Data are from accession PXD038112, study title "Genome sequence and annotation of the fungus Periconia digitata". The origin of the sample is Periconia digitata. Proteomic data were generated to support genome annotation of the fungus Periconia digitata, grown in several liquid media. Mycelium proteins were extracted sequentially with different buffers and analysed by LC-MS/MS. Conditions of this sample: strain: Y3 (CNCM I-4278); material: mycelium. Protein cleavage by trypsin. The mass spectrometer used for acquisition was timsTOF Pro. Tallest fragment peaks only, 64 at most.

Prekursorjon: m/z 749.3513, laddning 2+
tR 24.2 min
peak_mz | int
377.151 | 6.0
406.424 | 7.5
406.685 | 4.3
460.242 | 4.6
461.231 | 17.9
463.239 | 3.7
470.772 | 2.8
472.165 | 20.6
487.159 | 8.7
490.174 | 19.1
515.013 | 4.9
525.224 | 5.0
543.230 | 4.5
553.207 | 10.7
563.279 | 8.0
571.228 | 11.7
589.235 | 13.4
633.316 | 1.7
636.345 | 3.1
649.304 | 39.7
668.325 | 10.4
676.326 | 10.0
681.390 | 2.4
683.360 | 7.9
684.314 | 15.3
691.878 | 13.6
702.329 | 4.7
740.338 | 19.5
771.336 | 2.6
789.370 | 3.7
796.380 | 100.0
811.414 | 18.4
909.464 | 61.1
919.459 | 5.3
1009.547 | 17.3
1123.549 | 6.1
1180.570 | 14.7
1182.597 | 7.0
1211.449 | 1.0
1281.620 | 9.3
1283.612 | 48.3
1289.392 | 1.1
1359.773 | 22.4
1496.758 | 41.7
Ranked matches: {"ESTGDVLFSTEGQK": 0.99}
Modified residues: none | Elemental formula: C63H100N16O26 | Precursor error: -7.6 ppm | Backbone bonds with an ion: 8 of 13 | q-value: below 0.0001 | Source protein: alpha-glucosidase (PDIGIT_LOCUS1610, A0A9W4U4C5) | Location: 227-240 | Organism: Periconia digitata | Order taken from the database: E1-S2, S9-T10, E11-K14
Peak labels: y4 (461.231); y6 (649.304); y7 (796.380); y8 (909.464); y10 (1123.549); y11 (1180.570); y12 (1281.620); b5 (490.174); b6 (589.235); b7 (702.329); y13-NH3²⁺ (676.326); b5-H2O (472.165); b6-H2O (571.228); b7-H2O (684.314); prec-H2O²⁺ (740.338)